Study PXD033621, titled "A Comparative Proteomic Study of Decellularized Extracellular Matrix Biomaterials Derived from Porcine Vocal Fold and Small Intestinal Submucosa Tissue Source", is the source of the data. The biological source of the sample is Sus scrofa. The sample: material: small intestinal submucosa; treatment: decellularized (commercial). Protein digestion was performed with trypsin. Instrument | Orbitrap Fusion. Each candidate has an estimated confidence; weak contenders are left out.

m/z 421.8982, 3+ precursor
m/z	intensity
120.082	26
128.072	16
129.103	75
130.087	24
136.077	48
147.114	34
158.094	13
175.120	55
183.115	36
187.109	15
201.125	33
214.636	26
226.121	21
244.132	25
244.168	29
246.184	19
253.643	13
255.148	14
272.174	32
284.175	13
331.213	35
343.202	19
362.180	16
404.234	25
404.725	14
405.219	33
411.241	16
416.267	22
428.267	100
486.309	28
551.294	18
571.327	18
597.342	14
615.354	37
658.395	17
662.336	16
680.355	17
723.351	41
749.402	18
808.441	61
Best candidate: K(cm)GHAVGDIPGVR
Estimated probability: 65%
Next best: nothing close
Precursor neutral mass: 1262.673 Da
Explained peaks:
y4	428.267
y1	175.120
b7	723.351
y3	331.213
y4^2	214.636
b2	244.132
b2-H2O	226.121
b5	551.294
b7^2	362.180
y4-NH3	411.241
y1-NH3	158.094